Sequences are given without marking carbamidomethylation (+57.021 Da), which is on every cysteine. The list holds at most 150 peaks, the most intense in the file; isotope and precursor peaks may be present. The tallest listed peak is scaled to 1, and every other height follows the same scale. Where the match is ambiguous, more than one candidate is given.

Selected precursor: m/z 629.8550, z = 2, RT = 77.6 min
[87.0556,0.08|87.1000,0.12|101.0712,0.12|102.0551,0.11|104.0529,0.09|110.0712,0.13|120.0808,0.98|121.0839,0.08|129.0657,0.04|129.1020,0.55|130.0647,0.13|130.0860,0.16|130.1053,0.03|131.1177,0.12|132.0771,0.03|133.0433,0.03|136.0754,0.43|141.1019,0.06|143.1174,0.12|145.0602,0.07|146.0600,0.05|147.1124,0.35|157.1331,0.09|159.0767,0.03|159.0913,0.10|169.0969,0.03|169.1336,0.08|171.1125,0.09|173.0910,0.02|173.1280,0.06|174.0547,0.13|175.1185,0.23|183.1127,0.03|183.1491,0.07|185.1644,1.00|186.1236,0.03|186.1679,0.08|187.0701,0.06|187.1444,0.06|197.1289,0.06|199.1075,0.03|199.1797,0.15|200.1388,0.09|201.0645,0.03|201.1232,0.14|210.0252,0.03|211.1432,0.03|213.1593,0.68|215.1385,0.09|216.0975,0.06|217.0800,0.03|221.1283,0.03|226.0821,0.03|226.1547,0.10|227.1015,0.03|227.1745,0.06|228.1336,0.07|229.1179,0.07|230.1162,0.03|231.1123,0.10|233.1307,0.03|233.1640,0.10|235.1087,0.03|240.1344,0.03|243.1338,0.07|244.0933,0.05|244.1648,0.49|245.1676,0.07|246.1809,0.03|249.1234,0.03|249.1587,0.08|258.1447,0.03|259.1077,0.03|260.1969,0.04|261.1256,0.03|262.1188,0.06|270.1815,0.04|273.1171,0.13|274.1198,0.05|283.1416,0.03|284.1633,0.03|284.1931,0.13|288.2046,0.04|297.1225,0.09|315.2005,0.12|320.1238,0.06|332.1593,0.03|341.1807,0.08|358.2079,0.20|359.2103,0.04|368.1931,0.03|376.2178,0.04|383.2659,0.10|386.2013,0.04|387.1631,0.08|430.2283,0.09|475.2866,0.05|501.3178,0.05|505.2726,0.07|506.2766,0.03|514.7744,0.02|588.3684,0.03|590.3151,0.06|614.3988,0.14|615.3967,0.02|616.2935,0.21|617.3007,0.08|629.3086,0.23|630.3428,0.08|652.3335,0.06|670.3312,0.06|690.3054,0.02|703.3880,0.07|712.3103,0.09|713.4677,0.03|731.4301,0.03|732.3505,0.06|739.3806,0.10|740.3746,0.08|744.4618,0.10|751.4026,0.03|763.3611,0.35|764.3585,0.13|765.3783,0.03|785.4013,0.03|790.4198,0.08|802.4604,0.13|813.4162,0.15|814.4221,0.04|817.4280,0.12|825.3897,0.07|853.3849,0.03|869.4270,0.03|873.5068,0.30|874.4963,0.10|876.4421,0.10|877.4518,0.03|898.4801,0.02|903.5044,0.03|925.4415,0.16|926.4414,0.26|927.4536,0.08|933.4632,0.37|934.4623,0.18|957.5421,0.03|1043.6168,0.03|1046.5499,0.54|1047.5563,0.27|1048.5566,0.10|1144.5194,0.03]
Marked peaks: [(185.1644, "a2+"), (120.0808, "immonium F"), (213.1593, "b2+"), (129.1020, "y1-H2O+"), (1046.5499, "y10+"), (244.1648, "y2+"), (933.4632, "y9+"), (147.1124, "y1+"), (763.3611, "y7+"), (1047.5563, "y10+ iso1"), (616.2935, "y6+"), (934.4623, "y9+ iso1"), (130.0860, "y1-NH3+"), (764.3585, "y7+ iso1"), (315.2005, "y3+"), (143.1174, "internal-LG-CO"), (102.0551, "immonium E"), (226.1547, "y2-H2O+"), (383.2659, "b4+"), (1048.5566, "y10+ iso2"), (876.4421, "y8+"), (171.1125, "internal-LG"), (430.2283, "y4+"), (121.0839, "immonium F iso1"), (186.1679, "a2+ iso1"), (617.3007, "y6+ iso1"), (245.1676, "y2+ iso1"), (141.1019, "internal-AP-CO"), (187.0701, "internal-GE"), (270.1815, "internal-VLG"), (169.0969, "internal-AP"), (877.4518, "y8+ iso1"), (130.1053, "y1-H2O+ iso1"), (159.0767, "internal-GE-CO"), (514.7744, "y10-H2O++")]
Hits:
#1 IVLGLFGEDAPK [0.99]
Mods: none

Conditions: The material is from Nasonia vitripennis. Cleaved with trypsin. MS used: Q Exactive HF.